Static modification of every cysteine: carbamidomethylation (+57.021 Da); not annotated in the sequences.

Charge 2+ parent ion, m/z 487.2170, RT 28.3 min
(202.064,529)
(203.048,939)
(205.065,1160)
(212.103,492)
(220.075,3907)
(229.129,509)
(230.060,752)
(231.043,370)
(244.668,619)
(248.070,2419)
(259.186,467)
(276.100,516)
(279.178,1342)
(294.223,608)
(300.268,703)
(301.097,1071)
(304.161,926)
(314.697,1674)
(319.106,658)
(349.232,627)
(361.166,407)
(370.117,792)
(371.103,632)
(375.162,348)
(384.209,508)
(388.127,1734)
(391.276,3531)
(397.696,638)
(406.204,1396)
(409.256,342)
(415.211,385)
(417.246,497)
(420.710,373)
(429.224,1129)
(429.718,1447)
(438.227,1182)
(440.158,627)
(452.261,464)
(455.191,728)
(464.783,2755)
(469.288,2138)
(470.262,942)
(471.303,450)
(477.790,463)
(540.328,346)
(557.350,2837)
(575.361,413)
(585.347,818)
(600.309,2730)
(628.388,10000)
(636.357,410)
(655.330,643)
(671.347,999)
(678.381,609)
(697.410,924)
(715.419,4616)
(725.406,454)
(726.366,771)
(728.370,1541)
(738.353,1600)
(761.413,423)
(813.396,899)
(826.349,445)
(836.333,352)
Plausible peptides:
  CSAS(ph)PPLR(+6) 0.99
Modifications: phosphorylation on S4 and a heavy SILAC label on R8
Molecular formula: C30[13C]6H63N12O15PS
Calculated mass: 972.4195 Da
Explained intensity: 52%
Cleavages seen: 6 of 7
Protein match: Proliferation marker protein Ki-67 (MKI67, P46013)
Taxon: Homo sapiens
Neutral mass: 972.419 Da
Peaks accounted for:
(202.064,529) (?)
(203.048,939) (?)
(205.065,1160) (?)
(212.103,492) (?)
(220.075,3907) (a2)
(229.129,509) (?)
(230.060,752) (b2-H2O)
(231.043,370) (?)
(244.668,619) (y4++)
(248.070,2419) (b2)
(259.186,467) (?)
(276.100,516) (?)
(279.178,1342) (y5-H3PO4++)
(294.223,608) (y2)
(300.268,703) (?)
(301.097,1071) (b3-H2O)
(304.161,926) (?)
(314.697,1674) (y6-H3PO4++)
(319.106,658) (b3)
(349.232,627) (?)
(361.166,407) (?)
(370.117,792) (?)
(371.103,632) (?)
(375.162,348) (?)
(384.209,508) (?)
(388.127,1734) (b4-H3PO4)
(391.276,3531) (y3)
(397.696,638) (?)
(406.204,1396) (?)
(409.256,342) (?)
(415.211,385) (?)
(417.246,497) (?)
(420.710,373) (?)
(429.224,1129) (?)
(429.718,1447) (?)
(438.227,1182) (precursor-H3PO4++)
(440.158,627) (?)
(452.261,464) (?)
(455.191,728) (?)
(464.783,2755) (?)
(469.288,2138) (?)
(470.262,942) (?)
(471.303,450) (y4-NH3)
(477.790,463) (?)
(540.328,346) (?)
(557.350,2837) (y5-H3PO4)
(575.361,413) (?)
(585.347,818) (?)
(600.309,2730) (?)
(628.388,10000) (y6-H3PO4)
(636.357,410) (?)
(655.330,643) (y5)
(671.347,999) (?)
(678.381,609) (?)
(697.410,924) (?)
(715.419,4616) (y7-H3PO4)
(725.406,454) (?)
(726.366,771) (y6)
(728.370,1541) (?)
(738.353,1600) (?)
(761.413,423) (?)
(813.396,899) (y7)
(826.349,445) (?)
(836.333,352) (?)

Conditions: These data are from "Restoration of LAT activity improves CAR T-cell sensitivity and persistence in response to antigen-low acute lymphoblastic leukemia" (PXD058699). organism=Homo sapiens. Sample details: strain: Jurkat (CD22BBz CAR clone) co-incubated with NALM6; material: cells; time: 15 min co-incubation; extract: phosphopeptides (TiO2 and Fe-NTA enrichment); fraction: high pH fraction 5. Cleavage enzyme: trypsin. The spectra come from Q Exactive HF-X, and fragmentation was by HCD.